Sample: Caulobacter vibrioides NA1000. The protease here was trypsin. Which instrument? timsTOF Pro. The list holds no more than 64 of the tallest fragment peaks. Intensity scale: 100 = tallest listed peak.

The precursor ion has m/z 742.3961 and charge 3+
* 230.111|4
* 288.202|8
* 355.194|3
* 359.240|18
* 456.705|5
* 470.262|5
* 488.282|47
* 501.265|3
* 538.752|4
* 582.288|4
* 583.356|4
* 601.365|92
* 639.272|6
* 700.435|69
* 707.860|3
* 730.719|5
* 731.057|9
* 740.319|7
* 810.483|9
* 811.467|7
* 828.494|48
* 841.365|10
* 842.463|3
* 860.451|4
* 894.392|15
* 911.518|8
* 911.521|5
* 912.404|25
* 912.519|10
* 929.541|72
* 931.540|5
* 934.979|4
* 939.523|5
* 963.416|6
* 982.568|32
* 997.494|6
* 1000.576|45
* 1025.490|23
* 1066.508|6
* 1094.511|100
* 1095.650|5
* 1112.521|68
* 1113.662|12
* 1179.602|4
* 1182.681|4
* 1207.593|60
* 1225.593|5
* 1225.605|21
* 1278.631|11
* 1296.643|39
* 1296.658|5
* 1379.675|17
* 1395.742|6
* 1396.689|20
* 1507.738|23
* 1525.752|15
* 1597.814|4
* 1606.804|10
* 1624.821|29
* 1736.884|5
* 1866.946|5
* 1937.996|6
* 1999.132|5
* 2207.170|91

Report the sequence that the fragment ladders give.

The uncharged mass of the precursor at m/z 742.3961 (3+) is 2224.166 Da.

y ions: C-terminus first, starting mass water plus a proton (19.018):
y2 288.202: +269.184 = a gap that fits L/I + R (order open)
y3 359.240: +71.038 = A
y4 488.282: +129.042 = E
y5 601.365: +113.083 = L/I
y6 700.435: +99.070 = V
y7 828.494: +128.059 = Q
y8 929.541: +101.047 = T
y9 1000.576: +71.035 = A
y10 1113.662: +113.086 = L/I
Spacing between the final y ion and MH+: 1111.51 = a gap, not read here

The b ladder begins at 1.007 (a proton) and is read from the N-terminus:
b? 639.272: +638.265 = a gap, not read here
b? 740.319: +101.047 = T
b? 841.365: +101.046 = T
b? 912.404: +71.039 = A
b? 1025.490: +113.086 = L/I
b? 1112.521: +87.031 = S
b? 1225.605: +113.084 = L/I
b? 1296.643: +71.038 = A
b? 1525.752: +229.109 = a gap that fits Q + T (order open)
b? 1624.821: +99.069 = V
b? 1866.946: +242.125 = a gap that fits E + L/I, or K + N (order open)
b? 1937.996: +71.050 = A
Gap from the last b ion to MH+ - H2O: 269.17 = a gap that fits L/I + R (order open)

Combined: <gap 638.265>TTALSLATQVLEA<gap 269.184>. These steps give only the mass of each gap. I and L are not distinguished.

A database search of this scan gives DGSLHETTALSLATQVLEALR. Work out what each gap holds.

- DGSLHE: calculated 638.266, observed 638.265
- LR: calculated 269.185, observed 269.184
Calculated mass 2224.170 Da; observed 2224.166 Da.

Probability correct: 99%
Marked peaks:
ion	m/z
y2	288.202
y3	359.240
b9++	456.705
int(QVLE)	470.262
y4	488.282
y5-H2O	583.356
y5	601.365
b6	639.272
y6	700.435
b7	740.319
y7-H2O	810.483
y7-NH3	811.467
y7	828.494
b8	841.365
b17-H2O++	860.451
b9-H2O	894.392
y8-H2O	911.521
b9	912.404
y8-NH3	912.519
y8	929.541
y9-H2O	982.568
a10	997.494
y9	1000.576
b10	1025.490
b11-H2O	1094.511
y10-H2O	1095.650
b11	1112.521
y10	1113.662
y11-H2O	1182.681
b12-H2O	1207.593
b12	1225.605
b13-H2O	1278.631
b13	1296.643
b14-H2O	1379.675
b15-H2O	1507.738
b15	1525.752
b16-H2O	1606.804
b16	1624.821
b18	1866.946
b19	1937.996